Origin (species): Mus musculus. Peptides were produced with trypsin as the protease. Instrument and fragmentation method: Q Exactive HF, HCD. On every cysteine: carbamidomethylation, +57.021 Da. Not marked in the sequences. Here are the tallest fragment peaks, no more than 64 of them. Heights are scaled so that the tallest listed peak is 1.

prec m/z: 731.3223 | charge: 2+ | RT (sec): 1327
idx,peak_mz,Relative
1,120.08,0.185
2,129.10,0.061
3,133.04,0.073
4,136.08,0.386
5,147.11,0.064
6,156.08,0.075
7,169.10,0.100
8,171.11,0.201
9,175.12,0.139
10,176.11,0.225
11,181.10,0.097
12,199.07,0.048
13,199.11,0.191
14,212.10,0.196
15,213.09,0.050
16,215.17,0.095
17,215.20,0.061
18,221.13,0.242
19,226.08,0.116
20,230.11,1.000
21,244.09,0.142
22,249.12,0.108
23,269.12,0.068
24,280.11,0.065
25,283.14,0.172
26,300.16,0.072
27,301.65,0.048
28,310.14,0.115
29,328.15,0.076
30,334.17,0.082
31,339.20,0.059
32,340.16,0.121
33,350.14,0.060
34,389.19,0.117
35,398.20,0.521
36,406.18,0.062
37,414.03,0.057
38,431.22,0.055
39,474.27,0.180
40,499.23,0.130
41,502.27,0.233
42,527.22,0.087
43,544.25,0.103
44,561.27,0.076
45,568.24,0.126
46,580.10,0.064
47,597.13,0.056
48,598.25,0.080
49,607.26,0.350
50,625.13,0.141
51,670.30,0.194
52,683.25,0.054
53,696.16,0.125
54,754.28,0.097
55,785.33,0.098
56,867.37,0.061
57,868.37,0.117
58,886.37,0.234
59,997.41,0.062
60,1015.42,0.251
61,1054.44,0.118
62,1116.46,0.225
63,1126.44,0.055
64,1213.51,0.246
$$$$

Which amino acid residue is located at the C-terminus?
R, arginine.

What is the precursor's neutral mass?
Result 1460.630 Da; calc: (m/z − 1.00728) × 2.

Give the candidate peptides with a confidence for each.
* FTPTETDTYACR 99%

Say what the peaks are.
imm. F 120.08; imm. C(cam) 133.04; imm. Y 136.08; y1 175.12; a2 221.13; b2 249.12; internal-PTE-H2O 310.14; internal-PTE 328.15; y3 406.18; y10-H2O^2+ 598.25; y10^2+ 607.26; y5 670.30; y6 785.33; y7-H2O 868.37; y7 886.37; y8-H2O 997.41; y8 1015.42; y9 1116.46; y10 1213.51